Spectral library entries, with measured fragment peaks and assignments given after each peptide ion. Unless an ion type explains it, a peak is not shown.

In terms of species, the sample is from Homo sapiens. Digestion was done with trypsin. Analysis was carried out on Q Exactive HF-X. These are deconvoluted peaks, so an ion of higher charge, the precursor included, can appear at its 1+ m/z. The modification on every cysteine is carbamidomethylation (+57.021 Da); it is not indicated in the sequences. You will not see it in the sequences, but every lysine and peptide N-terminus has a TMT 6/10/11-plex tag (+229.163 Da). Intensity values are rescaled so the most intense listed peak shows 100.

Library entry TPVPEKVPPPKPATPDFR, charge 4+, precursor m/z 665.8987
102.055 7 imm. E
120.081 9 imm. F
175.119 24 y1
230.170 80 whole tag
303.223 9 a1
322.187 100 y2
331.218 23 b1
527.339 12 b3
649.427 8 internal PPPK
803.405 12 y7
1110.692 26 b6
1181.765 17 a7
1209.761 34 b7
1257.715 8 y9
1354.767 14 y10
1451.820 25 y11
1858.175 12 b11
2134.242 11 y15
2330.366 6 y17
2339.397 32 b16
2660.577 23 prec
Match probability: 0.99

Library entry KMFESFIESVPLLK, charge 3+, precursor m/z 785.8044
120.081 8 imm. F
183.149 16 internal PL-28
211.144 12 internal PL
230.170 39 whole tag
243.134 3 internal IE
376.275 48 y1
489.359 40 y2
559.433 3 a1
587.427 8 b1
602.443 17 y3
690.473 3 a2
699.496 100 y4
718.467 7 b2
798.565 4 y5
837.541 5 a3
865.536 8 b3
885.596 4 y6
994.578 31 b4
1014.639 4 y7
1053.615 14 a5
1063.600 7 b5-18
1081.610 64 b5
1200.684 57 a6
1210.668 11 b6-18
1228.679 88 b6
1313.768 12 a7
1341.763 42 b7
1442.810 6 a8
1470.805 53 b8
1529.842 6 a9
1539.827 46 b9-18
1557.839 23 b9
1638.895 3 b10-18
Match probability: 0.99